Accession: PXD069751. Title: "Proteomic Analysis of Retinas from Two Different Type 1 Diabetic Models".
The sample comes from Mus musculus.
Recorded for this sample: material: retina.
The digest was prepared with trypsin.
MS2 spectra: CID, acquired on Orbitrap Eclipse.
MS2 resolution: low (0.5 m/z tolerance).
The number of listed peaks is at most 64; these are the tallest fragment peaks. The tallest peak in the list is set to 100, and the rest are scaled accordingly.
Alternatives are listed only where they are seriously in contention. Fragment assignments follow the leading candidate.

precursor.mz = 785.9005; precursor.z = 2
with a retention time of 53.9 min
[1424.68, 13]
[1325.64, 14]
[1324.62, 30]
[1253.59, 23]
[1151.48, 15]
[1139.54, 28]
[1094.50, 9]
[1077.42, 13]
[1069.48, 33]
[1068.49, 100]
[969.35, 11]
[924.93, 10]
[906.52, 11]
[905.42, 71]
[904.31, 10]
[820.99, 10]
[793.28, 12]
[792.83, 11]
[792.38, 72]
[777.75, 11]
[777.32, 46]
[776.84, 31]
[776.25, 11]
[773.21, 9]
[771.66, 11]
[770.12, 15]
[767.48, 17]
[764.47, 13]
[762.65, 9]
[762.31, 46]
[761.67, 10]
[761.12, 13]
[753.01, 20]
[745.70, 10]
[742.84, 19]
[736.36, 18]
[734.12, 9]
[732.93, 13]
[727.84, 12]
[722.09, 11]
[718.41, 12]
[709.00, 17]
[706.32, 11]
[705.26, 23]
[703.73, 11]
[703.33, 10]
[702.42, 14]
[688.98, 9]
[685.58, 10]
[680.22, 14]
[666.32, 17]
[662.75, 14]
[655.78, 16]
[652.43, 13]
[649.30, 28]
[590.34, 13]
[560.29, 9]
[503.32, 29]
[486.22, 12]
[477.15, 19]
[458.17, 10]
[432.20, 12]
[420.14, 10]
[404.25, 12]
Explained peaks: 420.14: y4; 477.15: y5 +G; 590.34: y6 +L; 705.26: y7 +D; 792.38: y8 +S; 905.42: y9 +L; 1068.49: y10 +Y; 1139.54: y11 +A; 1253.59: y12 +N; 1324.62: y13 +A; 662.75: y13++; 736.36: y14++ +F; 432.20: b4; 503.32: b5 +A; 666.32: b6 +Y; 1094.50: b10; 1151.48: b11 +G; 1424.68: b14 +GCI; 486.22: b5-NH3; 649.30: b6-NH3; 762.31: b7-NH3; 1077.42: b10-NH3; 404.25: a4; 777.32: precursor-H2O++; 706.32: y7 isotope; 906.52: y9 isotope; 1069.48: y10 isotope; 1325.64: y13 isotope
Suggested sequence: VFANAYLSDLGGCIK (confidence 99%)
Mods: none
Formula: C71H111N17O21S
Monoisotopic mass: 1569.7861 Da
Error: +0.2 ppm
Matched intensity: 62%
Backbone bonds with an ion: 12 of 14
Source protein: Aldehyde dehydrogenase 1A1 (Aldh1a1, P24549)
Location: 114-128